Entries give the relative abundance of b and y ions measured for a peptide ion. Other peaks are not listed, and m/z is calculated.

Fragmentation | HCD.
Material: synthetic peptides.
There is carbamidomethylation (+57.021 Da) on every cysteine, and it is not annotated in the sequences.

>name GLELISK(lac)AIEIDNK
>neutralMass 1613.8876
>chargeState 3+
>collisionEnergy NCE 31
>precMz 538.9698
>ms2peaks
• 147.113 — 3 = y1
• 171.113 — 100 = b2
• 261.156 — 42 = y2
• 300.155 — 52 = b3
• 376.183 — 75 = y3
• 413.239 — 11 = b4
• 442.758 — 7 = b8(2+)
• 489.267 — 90 = y4
• 499.300 — 3 = b9(2+)
• 501.777 — 5 = y8(2+)
• 526.324 — 25 = b5
• 545.293 — 15 = y9(2+)
• 613.356 — 5 = b6
• 618.309 — 79 = y5
• 731.393 — 28 = y6
• 802.430 — 86 = y7
• 813.472 — 11 = b7
• 1089.579 — 36 = y9

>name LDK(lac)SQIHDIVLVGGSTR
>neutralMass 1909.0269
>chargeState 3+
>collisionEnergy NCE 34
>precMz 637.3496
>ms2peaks
• 175.119 — 44 = y1
• 229.118 — 20 = b2
• 420.220 — 12 = y4
• 429.234 — 13 = b3
• 447.738 — 5 = b7(2+)
• 477.242 — 100 = y5
• 505.251 — 33 = b8(2+)
• 561.793 — 9 = b9(2+)
• 576.310 — 67 = y6
• 577.320 — 27 = y11(2+)
• 644.325 — 3 = b5
• 689.394 — 63 = y7
• 741.407 — 11 = y14(2+)
• 788.462 — 39 = y8
• 841.465 — 10 = y15(2+)
• 894.468 — 6 = b7
• 898.979 — 16 = y16(2+)
• 901.547 — 14 = y9
• 1009.495 — 25 = b8
• 1016.573 — 26 = y10
• 1122.579 — 19 = b9
• 1153.632 — 21 = y11
• 1221.647 — 15 = b10
• 1266.716 — 4 = y12
• 1334.731 — 4 = b11

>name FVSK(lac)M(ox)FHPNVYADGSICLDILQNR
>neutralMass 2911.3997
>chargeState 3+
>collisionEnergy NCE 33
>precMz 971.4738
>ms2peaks
• 175.119 — 42 = y1
• 247.144 — 29 = b2
• 289.162 — 25 = y2
• 417.220 — 58 = y3
• 530.305 — 67 = y4
• 638.313 — 15 = b10(2+)
• 643.389 — 80 = y5
• 758.416 — 100 = y6
• 812.877 — 15 = b13(2+)
• 871.500 — 78 = y7
• 965.455 — 26 = b7
• 1288.668 — 27 = y11

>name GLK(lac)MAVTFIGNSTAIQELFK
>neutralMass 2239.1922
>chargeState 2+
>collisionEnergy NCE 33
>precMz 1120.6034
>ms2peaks
• 147.113 — 11 = y1
• 171.113 — 8 = b2
• 294.181 — 16 = y2
• 371.229 — 100 = b3
• 407.265 — 12 = y3
• 502.269 — 20 = b4
• 536.308 — 19 = y4
• 573.307 — 27 = b5
• 646.339 — 18 = b12(2+)
• 664.366 — 40 = y5
• 672.375 — 7 = b6
• 732.382 — 5 = b14(2+)
• 773.423 — 4 = b7
• 777.451 — 19 = y6
• 848.488 — 19 = y7
• 920.491 — 3 = b8
• 949.535 — 10 = y8
• 1036.567 — 13 = y9
• 1150.610 — 14 = y10
• 1207.632 — 70 = y11
• 1320.716 — 33 = y12
• 1467.784 — 30 = y13
• 1568.832 — 40 = y14
• 1667.900 — 11 = y15
• 1738.937 — 9 = y16
• 1869.978 — 5 = y17

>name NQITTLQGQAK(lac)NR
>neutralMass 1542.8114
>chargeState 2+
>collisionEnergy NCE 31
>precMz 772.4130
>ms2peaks
• 175.119 — 11 = y1
• 243.109 — 100 = b2
• 289.162 — 5 = y2
• 356.193 — 30 = b3
• 457.241 — 6 = b4
• 489.278 — 11 = y3
• 558.288 — 6 = b5
• 560.315 — 10 = y4
• 628.336 — 7 = b11(2+)
• 671.372 — 2 = b6
• 685.357 — 1 = b12(2+)
• 688.374 — 6 = y5
• 745.395 — 42 = y6
• 873.454 — 36 = y7
• 986.538 — 17 = y8
• 1087.585 — 21 = y9
• 1188.633 — 54 = y10
• 1301.717 — 21 = y11
• 1369.707 — 1 = b12

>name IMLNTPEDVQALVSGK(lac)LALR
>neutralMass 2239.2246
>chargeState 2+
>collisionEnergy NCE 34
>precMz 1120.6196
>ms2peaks
• 175.119 — 28 = y1
• 245.132 — 36 = b2
• 288.203 — 6 = y2
• 358.216 — 5 = b3
• 359.240 — 8 = y3
• 472.324 — 7 = y4
• 573.307 — 5 = b5
• 729.462 — 13 = y6
• 816.494 — 43 = y7
• 834.470 — 5 = y15(2+)
• 915.562 — 36 = y8
• 1028.646 — 30 = y9
• 1099.683 — 38 = y10
• 1227.742 — 49 = y11
• 1326.810 — 25 = y12
• 1441.837 — 13 = y13
• 1570.880 — 8 = y14
• 1667.933 — 100 = y15
• 1768.980 — 8 = y16
• 1883.023 — 7 = y17

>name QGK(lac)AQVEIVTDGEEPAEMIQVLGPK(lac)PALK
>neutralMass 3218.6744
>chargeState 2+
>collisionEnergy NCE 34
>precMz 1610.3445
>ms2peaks
• 260.197 — 8 = y2
• 386.203 — 38 = b3
• 428.287 — 100 = y4
• 457.241 — 37 = b4
• 585.299 — 14 = b5
• 628.403 — 7 = y5
• 684.367 — 10 = b6
• 725.456 — 32 = y6
• 782.477 — 94 = y7
• 813.410 — 10 = b7
• 895.561 — 54 = y8
• 926.494 — 13 = b8
• 994.630 — 22 = y9
• 1122.688 — 13 = y10
• 1235.772 — 12 = y11
• 1495.855 — 9 = y13
• 1663.945 — 21 = y15
• 1979.052 — 7 = y18

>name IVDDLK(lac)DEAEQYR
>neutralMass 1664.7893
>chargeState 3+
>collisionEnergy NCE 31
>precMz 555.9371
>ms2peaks
• 169.595 — 1 = y2(2+)
• 175.119 — 88 = y1
• 213.160 — 40 = b2
• 338.182 — 20 = y2
• 443.214 — 50 = b4
• 466.241 — 100 = y3
• 556.298 — 46 = b5
• 595.283 — 96 = y4
• 612.299 — 6 = y9(2+)
• 666.321 — 59 = y5
• 756.414 — 15 = b6
• 795.363 — 25 = y6
• 871.441 — 4 = b7
• 910.390 — 88 = y7
• 1110.506 — 32 = y8